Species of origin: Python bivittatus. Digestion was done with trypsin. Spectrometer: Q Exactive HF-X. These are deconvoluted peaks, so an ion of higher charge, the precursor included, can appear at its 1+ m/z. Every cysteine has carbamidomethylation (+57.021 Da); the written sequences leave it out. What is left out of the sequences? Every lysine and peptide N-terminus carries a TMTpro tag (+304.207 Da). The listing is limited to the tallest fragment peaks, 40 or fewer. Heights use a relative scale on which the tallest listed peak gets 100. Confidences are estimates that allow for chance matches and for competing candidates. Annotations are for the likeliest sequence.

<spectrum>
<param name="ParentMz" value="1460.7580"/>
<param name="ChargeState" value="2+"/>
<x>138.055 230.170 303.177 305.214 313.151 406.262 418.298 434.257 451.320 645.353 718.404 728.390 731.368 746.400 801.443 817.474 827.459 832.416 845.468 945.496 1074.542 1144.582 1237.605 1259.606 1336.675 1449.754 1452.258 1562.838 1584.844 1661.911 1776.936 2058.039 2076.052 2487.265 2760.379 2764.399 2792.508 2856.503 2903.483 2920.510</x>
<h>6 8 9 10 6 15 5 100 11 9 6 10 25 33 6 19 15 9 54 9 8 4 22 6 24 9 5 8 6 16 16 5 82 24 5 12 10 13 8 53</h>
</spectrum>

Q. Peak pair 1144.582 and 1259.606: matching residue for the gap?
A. Gap 115.024: aspartate (D), residue mass 115.027.

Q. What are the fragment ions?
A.
  303.18 y2 +QR
  731.37 y6
  832.42 y7 +T
  945.50 y8 +L
  1074.54 y9 +E
  1237.61 y10 +Y
  1336.68 y11 +V
  1449.75 y12 +I
  1562.84 y13 +L
  1661.91 y14 +V
  1776.94 y15 +D
  2076.05 y18 +PSD
  2487.27 y22
  434.26 b1 +E
  645.35 b3 +PN
  746.40 b4 +T
  845.47 b5 +V
  1144.58 b8 +PSD
  1259.61 b9 +D
  1584.84 b12 +VLI
  2058.04 y18-H2O
  728.39 b4-H2O
  827.46 b5-H2O
  406.26 a1
  718.40 a4
  817.47 a5
  1452.26 prec-NH3²⁺
  2920.51 prec
  313.15 internal-PNT
  305.21 whole tag

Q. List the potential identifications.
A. EPNTVPSDDVLIVYELTPTTEQR
Estimated confidence: secure, 99%